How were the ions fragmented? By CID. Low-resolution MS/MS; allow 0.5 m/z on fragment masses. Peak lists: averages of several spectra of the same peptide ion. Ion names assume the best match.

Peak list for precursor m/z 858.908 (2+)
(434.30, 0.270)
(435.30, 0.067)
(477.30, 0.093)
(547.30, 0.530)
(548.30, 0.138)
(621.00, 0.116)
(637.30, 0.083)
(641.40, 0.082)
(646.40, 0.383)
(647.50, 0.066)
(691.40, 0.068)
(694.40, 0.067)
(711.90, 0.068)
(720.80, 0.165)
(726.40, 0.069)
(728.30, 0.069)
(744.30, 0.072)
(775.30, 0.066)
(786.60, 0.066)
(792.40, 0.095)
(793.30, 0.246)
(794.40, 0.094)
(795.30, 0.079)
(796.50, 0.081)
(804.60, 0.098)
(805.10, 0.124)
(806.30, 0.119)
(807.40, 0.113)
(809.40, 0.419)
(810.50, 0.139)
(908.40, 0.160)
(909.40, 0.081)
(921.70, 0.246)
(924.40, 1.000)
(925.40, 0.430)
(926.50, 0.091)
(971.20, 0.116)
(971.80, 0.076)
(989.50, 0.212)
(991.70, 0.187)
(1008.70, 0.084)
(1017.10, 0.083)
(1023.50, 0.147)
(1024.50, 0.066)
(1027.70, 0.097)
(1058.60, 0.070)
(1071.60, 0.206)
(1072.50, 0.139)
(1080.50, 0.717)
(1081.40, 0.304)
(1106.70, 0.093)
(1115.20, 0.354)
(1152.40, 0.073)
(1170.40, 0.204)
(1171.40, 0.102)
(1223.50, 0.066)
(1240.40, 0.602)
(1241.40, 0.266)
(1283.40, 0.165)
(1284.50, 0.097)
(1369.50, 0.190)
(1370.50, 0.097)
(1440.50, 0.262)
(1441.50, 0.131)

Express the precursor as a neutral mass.
From (m/z − 1.00728) × 2 we get 1715.801 Da.

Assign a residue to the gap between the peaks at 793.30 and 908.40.
With a residue mass of 115.03, aspartate (D) matches the gap of 115.10.

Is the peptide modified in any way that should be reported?
Yes. Mods: carbamidomethylation on C5 and carbamidomethylation on C12.

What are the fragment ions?
y(3) (434.30), y(3) iso1 (435.30), b(4) (477.30), y(4) (547.30), y(4) iso1 (548.30), y(10)²⁺ (621.00), b(5) (637.30), y(5) (646.40), y(5) iso1 (647.50), b(6) (694.40), y(12)-H2O²⁺ (711.90), y(12)²⁺ (720.80), b(7)-H2O (775.30), y(6)-NH3 (792.40), b(7) (793.30), b(7) iso1 (794.40), y(6) (809.40), y(6) iso1 (810.50), b(8) (908.40), b(8) iso1 (909.40), y(7) (924.40), y(7) iso1 (925.40), y(8) (1023.50), y(8) iso1 (1024.50), y(9) (1080.50), y(9) iso1 (1081.40), b(10)-H2O (1152.40), b(10) (1170.40), b(10) iso1 (1171.40), y(10)-NH3 (1223.50), y(10) (1240.40), y(10) iso1 (1241.40), b(11) (1283.40), b(11) iso1 (1284.50), y(11) (1369.50), y(11) iso1 (1370.50), y(12) (1440.50), y(12) iso1 (1441.50)

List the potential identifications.
YLAEC(cam)GVDYVLC(cam)VR 99%